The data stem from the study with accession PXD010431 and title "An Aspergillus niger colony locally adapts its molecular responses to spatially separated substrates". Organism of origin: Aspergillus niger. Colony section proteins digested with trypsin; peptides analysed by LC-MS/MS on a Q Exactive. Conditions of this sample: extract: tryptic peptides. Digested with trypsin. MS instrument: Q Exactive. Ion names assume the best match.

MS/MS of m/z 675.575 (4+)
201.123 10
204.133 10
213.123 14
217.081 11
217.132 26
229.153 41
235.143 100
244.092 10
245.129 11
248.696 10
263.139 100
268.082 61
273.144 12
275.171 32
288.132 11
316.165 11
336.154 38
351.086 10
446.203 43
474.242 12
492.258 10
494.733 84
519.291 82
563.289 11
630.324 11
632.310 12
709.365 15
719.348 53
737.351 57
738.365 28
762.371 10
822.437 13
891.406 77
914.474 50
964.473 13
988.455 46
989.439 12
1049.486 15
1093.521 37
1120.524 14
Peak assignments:
y2 204.133
y3 275.171
y5 519.291
y7 762.371
y8 891.406
y8²⁺ 446.203
y10 1049.486
y11 1120.524
b4 492.258
b5 563.289
b7 737.351
b10 964.473
b11 1093.521
y6-NH3 630.324
b4-H2O 474.242
b5-H2O²⁺ 273.144
b6-H2O 632.310
b7-H2O 719.348
int GGE 244.092
int PFA 316.165
int SFT 336.154
Top candidate: RSFTASSLGGEWTAQAASEDQPFAGK (prob. 90%)
Elemental formula: C117H175N33O41
Matched intensity: 47%
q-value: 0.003
Neutral mass: 2698.271 Da
Specificity: one end was not made by the enzyme
Order not shown by the fragments: R1-T4, L8-G10, W12-Q15, A17-S18, D20-Q21, P22-F23, G25-K26